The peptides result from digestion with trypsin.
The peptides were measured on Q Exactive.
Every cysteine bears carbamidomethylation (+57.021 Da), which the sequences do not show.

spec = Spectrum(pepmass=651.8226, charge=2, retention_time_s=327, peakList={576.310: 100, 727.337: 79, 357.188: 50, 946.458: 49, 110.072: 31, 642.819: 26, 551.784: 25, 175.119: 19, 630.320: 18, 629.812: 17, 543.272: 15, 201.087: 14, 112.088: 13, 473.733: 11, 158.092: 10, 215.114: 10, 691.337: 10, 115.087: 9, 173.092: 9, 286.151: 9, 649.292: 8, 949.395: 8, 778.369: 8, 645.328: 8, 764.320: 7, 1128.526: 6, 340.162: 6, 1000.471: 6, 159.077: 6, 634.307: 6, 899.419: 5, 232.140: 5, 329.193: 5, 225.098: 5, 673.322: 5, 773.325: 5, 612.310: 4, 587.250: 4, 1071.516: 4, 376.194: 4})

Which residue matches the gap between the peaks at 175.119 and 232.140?
Between the peaks lies a gap of 57.021, matching glycine (G), for which the residue mass is 57.021.

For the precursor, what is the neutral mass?
First m/z − 1.00728, then × 2: 1301.631 Da.

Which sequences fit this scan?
{"AERPASN[+0.9840]TATAGR": "99%"}

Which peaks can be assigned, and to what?
Imm-R-NH3 (112.09), y1-NH3 (158.09), int. AS (159.08), a2 (173.09), y1 (175.12), b2 (201.09), y2-NH3 (215.11), y2 (232.14), y3-NH3 (286.15), a3 (329.19), b3-NH3 (340.16), b3 (357.19), y10++ (473.73), y11-NH3++ (543.27), y11++ (551.78), y6 (576.31), b6 (612.31), p-H2O++ (642.82), y7-H2O (673.32), y7 (691.34), b7 (727.34), y8 (778.37), b9 (899.42), y10 (946.46), b10 (1000.47), b11 (1071.52), b12 (1128.53)

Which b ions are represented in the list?
b2, b3, b6, b7, b9, b10, b11 and b12.